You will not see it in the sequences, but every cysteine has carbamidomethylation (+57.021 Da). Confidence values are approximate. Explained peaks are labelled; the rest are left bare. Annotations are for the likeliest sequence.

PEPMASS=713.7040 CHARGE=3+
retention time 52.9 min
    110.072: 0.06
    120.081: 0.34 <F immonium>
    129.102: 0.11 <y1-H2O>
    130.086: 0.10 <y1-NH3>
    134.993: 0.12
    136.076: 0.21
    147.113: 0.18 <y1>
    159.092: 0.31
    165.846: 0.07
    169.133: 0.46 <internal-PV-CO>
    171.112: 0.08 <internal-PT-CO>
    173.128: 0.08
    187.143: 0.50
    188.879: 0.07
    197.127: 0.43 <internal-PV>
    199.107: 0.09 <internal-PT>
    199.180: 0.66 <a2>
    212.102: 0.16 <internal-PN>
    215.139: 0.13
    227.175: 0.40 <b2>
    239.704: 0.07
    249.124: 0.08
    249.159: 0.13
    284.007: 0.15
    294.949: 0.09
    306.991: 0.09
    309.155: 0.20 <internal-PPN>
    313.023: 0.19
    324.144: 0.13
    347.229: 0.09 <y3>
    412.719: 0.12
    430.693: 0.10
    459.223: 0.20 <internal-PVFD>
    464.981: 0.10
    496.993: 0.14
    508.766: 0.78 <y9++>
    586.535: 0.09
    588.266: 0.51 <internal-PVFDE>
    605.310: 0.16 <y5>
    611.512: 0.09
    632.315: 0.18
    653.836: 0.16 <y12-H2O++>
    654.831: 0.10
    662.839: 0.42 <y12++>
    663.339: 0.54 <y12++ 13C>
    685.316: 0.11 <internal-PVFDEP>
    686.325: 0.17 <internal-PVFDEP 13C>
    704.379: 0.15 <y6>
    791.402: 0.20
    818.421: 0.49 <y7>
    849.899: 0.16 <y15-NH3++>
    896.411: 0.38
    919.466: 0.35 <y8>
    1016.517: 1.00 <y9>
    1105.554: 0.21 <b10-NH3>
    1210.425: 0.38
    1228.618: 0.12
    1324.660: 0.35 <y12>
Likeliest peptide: ILPVFDEPPNPTNVEESLK at M+1
Estimated probability: 0.70
Could also be: ILPVFDEPPN[Deamidated]PTNVEESLK, 0.15
Deamidation and a 13C precursor both add about 1 Da.
Protein: Tropomodulin-3 (TMOD3, Q9NYL9)
Position in protein: 173-191
Neutral mass: 2138.090 Da (M+1 peak)

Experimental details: Sample: Homo sapiens. Protease used: trypsin. MS/MS fragmentation: HCD.